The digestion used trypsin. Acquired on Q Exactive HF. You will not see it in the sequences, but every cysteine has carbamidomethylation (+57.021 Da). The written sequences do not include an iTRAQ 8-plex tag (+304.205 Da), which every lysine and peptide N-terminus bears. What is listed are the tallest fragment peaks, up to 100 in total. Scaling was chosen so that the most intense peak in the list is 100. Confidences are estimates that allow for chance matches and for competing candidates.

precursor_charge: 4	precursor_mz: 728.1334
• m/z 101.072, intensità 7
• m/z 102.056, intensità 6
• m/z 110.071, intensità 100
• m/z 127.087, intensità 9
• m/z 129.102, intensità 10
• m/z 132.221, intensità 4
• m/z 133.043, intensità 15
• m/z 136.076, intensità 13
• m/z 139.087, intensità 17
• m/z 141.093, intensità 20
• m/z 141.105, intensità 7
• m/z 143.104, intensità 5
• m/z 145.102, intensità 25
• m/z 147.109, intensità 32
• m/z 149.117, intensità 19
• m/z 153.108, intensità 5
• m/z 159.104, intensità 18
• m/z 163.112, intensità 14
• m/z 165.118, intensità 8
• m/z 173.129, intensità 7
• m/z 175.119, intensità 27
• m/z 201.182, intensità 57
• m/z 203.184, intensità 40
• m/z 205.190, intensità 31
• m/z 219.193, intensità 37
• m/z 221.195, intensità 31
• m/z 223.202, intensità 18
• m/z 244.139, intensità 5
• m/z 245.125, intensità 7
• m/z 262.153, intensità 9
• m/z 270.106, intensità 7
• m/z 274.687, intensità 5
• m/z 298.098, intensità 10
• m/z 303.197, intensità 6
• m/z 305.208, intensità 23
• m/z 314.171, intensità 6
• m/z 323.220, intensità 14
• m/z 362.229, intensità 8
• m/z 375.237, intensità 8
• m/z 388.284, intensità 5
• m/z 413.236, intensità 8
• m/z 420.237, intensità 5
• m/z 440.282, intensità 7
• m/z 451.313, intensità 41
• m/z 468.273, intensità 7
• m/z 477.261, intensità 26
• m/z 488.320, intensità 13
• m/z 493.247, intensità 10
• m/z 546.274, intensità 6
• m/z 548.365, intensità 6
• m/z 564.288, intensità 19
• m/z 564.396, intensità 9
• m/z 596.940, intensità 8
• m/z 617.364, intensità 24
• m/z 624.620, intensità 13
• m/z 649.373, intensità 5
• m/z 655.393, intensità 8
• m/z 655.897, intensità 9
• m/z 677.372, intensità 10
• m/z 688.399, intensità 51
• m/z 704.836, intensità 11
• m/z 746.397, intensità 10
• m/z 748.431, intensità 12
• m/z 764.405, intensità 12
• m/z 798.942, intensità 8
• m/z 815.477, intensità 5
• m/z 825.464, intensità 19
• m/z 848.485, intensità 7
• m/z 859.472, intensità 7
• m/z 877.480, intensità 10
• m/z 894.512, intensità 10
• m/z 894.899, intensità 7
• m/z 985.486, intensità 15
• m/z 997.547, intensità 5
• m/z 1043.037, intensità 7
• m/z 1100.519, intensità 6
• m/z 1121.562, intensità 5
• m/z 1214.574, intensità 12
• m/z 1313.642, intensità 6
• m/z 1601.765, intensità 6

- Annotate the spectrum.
  y1 175.119
y2 262.153
y3 375.237
y4 488.320
y5 617.364
y6 688.399
y7 825.464
y7(2+) 413.236
y8 985.486
y8(2+) 493.247
y9 1100.519
y10 1214.574
y11 1313.642
b1 362.229
b2 477.261
b3 564.288
b4 677.372
b5 764.405
b6 877.480
b7(2+) 655.393
b9(2+) 748.431
b10(2+) 798.942
b11(2+) 848.485
b14(2+) 1043.037
y2-18 244.139
y2-17 245.125
b3-18 546.274
b5-18 746.397
b6-18 859.472
internal-CH 298.098
internal-AEI 314.171
Imm-E 102.056
Imm-H 110.071
Imm-C(cam) 133.043
b7(2+) isotope 655.897

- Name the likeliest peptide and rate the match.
  1) GDSLSLKGETVNDCHAEIISR [99%]

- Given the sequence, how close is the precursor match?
  Compared with the calculated m/z (728.1366), the error amounts to -4.4 ppm.